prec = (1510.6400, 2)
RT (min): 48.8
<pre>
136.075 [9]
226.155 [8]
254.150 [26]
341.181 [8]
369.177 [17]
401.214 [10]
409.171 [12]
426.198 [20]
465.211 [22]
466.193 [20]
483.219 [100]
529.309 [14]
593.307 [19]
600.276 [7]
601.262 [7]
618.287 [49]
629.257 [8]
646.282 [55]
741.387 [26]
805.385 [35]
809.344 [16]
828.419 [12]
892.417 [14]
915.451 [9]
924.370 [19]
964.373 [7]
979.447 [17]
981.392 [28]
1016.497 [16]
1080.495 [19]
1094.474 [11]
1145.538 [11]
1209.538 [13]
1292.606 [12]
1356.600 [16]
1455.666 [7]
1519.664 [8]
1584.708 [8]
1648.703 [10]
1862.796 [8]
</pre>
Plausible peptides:
1. [+26.0157]-INDGGYYDGLYDEYFETSSPDKGM[+15.9949]NK (prob. 90%)
PTMs: an acetaldehyde adduct on the N-terminus and oxidation on M24
Calculated monoisotopic mass: 3019.2706 Da
Share of listed intensity explained: 98%
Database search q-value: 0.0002
Observed mass: 3019.265 Da
Order not shown by the fragments: I1-N2, Y11-D12, P20-D21, G23-K26
Explained peaks:
| m/z | ion |
|---|---|
| 136.075 | immonium Y |
| 226.155 | a2 |
| 254.150 | b2 |
| 341.181 | a3 |
| 369.177 | b3 |
| 401.214 | y4-CH4SO |
| 409.171 | b4-NH3 |
| 426.198 | b4 |
| 465.211 | y4 |
| 466.193 | b5-NH3 |
| 483.219 | b5 |
| 529.309 | y5-CH4SO |
| 593.307 | y5 |
| 618.287 | a6 |
| 629.257 | b6-NH3 |
| 646.282 | b6 |
| 741.387 | y7-CH4SO |
| 805.385 | y7 |
| 809.344 | b7 |
| 828.419 | y8-CH4SO |
| 892.417 | y8 |
| 915.451 | y9-CH4SO |
| 924.370 | b8 |
| 964.373 | b9-NH3 |
| 979.447 | y9 |
| 981.392 | b9 |
| 1016.497 | y10-CH4SO |
| 1080.495 | y10 |
| 1094.474 | b10 |
| 1145.538 | y11-CH4SO |
| 1209.538 | y11 |
| 1292.606 | y12-CH4SO |
| 1356.600 | y12 |
| 1455.666 | y13-CH4SO |
| 1519.664 | y13 |
| 1584.708 | y14-CH4SO |
| 1648.703 | y14 |
| 1862.796 | y16-CH4SO |

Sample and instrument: The origin of the sample is Prevotella intermedia ATCC 25611 = DSM 20706. Conditions of this sample: strain: ATCC 25611. Protease: trypsin. Spectra from Orbitrap Fusion Lumos.